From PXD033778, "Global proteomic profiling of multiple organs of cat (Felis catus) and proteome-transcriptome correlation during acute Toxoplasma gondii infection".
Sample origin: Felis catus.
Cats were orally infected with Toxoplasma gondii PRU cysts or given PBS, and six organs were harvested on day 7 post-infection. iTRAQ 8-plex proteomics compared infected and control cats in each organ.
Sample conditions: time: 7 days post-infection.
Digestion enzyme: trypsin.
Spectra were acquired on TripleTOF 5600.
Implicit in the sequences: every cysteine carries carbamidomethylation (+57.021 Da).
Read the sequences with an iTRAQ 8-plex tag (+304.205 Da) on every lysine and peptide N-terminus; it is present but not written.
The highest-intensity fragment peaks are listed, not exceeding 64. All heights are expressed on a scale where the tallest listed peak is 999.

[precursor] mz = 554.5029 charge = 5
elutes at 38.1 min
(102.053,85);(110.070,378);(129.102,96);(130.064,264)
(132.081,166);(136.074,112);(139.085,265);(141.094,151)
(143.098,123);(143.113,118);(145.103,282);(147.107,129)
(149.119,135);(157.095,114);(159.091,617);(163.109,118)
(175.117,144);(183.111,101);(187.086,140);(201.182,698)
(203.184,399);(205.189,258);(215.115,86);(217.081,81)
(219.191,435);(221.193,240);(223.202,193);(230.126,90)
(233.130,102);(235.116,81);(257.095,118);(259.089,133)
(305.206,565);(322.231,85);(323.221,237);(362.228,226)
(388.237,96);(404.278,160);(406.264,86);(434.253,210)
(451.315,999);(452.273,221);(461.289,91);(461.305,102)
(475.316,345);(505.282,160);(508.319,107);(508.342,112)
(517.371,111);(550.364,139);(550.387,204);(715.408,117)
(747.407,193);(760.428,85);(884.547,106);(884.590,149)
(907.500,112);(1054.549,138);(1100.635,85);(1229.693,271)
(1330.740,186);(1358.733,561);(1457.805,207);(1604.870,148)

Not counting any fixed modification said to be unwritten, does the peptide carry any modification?
No modification to report.

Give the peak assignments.
102.053: imm(E)
159.091: imm(W)
388.237: y4-18^2
451.315: y1
452.273: b1
550.387: y2
884.590: b2
907.500: y5
1100.635: b4
1229.693: b5
1330.740: a6
1358.733: b6
1457.805: b7
1604.870: b8

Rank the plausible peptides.
FKSEEEVFAWNNEVK
Chance of being right: 0.99

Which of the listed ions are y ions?
y1, y2 and y5.

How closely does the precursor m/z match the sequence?
The calculated m/z comes out at 554.5063, for an error of -6.1 ppm.

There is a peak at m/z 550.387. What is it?
Assignment for m/z 550.387: y2, i.e. the last 2 residues (VK), charge 1+.

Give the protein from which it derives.
aldehyde dehydrogenase (NAD(+)) (ALDH7A1, A0ABI7ZYH5), residues 513 to 527.